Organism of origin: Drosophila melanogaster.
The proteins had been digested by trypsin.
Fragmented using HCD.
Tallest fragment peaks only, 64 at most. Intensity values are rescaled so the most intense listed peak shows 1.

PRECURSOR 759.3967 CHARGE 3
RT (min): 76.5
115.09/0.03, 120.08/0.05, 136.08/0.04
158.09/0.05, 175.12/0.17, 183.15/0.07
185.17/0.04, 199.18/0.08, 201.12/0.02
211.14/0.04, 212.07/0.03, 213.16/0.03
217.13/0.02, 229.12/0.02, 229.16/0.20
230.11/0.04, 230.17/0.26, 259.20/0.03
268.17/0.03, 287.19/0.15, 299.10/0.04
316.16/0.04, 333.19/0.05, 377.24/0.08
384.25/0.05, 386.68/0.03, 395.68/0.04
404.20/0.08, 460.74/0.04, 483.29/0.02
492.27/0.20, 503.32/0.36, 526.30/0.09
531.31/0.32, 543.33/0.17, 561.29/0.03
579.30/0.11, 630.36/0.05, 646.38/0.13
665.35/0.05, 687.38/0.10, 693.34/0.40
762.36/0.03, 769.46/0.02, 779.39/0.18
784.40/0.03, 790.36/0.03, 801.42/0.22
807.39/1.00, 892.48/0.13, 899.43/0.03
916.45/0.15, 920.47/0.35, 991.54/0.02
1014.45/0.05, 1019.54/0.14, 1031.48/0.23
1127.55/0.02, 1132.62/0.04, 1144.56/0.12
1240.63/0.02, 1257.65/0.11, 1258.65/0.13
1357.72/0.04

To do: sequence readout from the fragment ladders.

The precursor at m/z 759.3967 with charge 3+ has a neutral mass of 2275.168 Da.

Start at 19.018 (water plus a proton) and follow the y series from the C-terminus:
y1 175.12: +156.10 = R
y3 333.19: +158.07 = a mass that would fit A + S, or G + T
y5 543.33: +210.14 = a mass that would fit L/I + P
y6 630.36: +87.03 = S
y7 687.38: +57.02 = G
y8 801.42: +114.04 = N
y9 916.45: +115.03 = D
y10 1031.48: +115.03 = D
y11 1144.56: +113.08 = L/I
y12 1257.65: +113.09 = L/I
Intact peptide (MH+) less the final y ion: 1018.53 = a stretch of undetermined residues

b series, read from the N-terminus, starting from a proton (1.007):
b1 377.24: +376.23 = F with the terminal +229.16
b2 492.27: +115.03 = D
b3 579.30: +87.03 = S
b4 693.34: +114.04 = N
b5 807.39: +114.05 = N
b6 920.47: +113.08 = L/I
b7 1019.54: +99.07 = V
b8 1132.62: +113.08 = L/I

What the steps support is (tmt)-FDSNNLVLLDDNGS[gap 210.14][gap 158.07]R; they leave the rest open. I and L are not distinguished.

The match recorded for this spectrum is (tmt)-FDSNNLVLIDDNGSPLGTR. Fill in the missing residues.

The gap of 210.14 is PL, calculated 210.137.
The gap of 158.07 is GT, calculated 158.069.
Calculated mass 2275.165 Da; observed 2275.168 Da.

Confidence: very high
Matched peaks: 120.08 immonium F; 158.09 y1-NH3; 175.12 y1; 183.15 int(PL-CO); 185.17 int(LV-CO); 201.12 int(ID-CO); 211.14 int(PL); 213.16 int(LV); 229.12 int(ID); 230.17 tag ion; 268.17 int(PLG); 316.16 y3-NH3; 333.19 y3; 377.24 b1; 492.27 b2; 526.30 y5-NH3; 543.33 y5; 561.29 b3-H2O; 579.30 b3; 630.36 y6; 665.35 a4; 687.38 y7; 693.34 b4; 779.39 a5; 784.40 y8-NH3; 790.36 b5-NH3; 801.42 y8; 807.39 b5; 892.48 a6; 899.43 y9-NH3; 916.45 y9; 920.47 b6; 991.54 a7; 1014.45 y10-NH3; 1019.54 b7; 1031.48 y10; 1132.62 b8; 1144.56 y11; 1240.63 y12-NH3; 1257.65 y12; 1258.65 y12 isotope